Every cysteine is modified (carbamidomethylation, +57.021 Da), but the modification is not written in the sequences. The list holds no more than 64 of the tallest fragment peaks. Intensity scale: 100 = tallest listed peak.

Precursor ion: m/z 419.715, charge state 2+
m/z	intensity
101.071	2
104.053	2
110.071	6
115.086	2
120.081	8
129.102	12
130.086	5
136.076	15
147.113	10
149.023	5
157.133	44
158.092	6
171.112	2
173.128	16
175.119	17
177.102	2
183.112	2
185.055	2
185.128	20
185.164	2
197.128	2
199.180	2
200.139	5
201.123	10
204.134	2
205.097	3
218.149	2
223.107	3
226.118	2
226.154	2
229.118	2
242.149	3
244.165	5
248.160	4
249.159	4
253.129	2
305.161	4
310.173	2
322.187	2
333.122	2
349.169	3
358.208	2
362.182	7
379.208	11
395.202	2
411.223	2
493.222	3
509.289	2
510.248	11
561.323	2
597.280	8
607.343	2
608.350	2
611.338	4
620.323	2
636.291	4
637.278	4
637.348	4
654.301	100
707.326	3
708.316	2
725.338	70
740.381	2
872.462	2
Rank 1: LAGSMGFR (99%)
Modified residues: none
Monoisotopic mass: 837.4167 Da
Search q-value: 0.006
Observed mass: 837.415 Da
Residues the ladder does not order: none
Fragment assignments: 104.05 M immonium | 120.08 F immonium | 157.13 a2 | 158.09 y1-NH3 | 175.12 y1 | 177.10 internal-GF-CO | 185.13 b2 | 205.10 internal-GF | 242.15 b3 | 305.16 y2-NH3 | 322.19 y2 | 333.12 internal-GSMG | 362.18 y3-NH3 | 379.21 y3 | 493.22 y4-NH3 | 510.25 y4 | 597.28 y5 | 636.29 y6-H2O | 637.28 y6-NH3 | 654.30 y6 | 707.33 y7-H2O | 708.32 y7-NH3 | 725.34 y7

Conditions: Sample conditions: organism: microbial mat metagenome (Epsilon- and Gammaproteobacteria); material: filamentous microbial biofilm; setting: shallow-water marine gas vent, about 3 m depth; extract: total protein, Laemmli buffer and urea, in-gel trypsin digest; method: label-free nanoLC-MS/MS, C18, Q Exactive HF, data-dependent acquisition. Enzyme used for proteolysis: trypsin.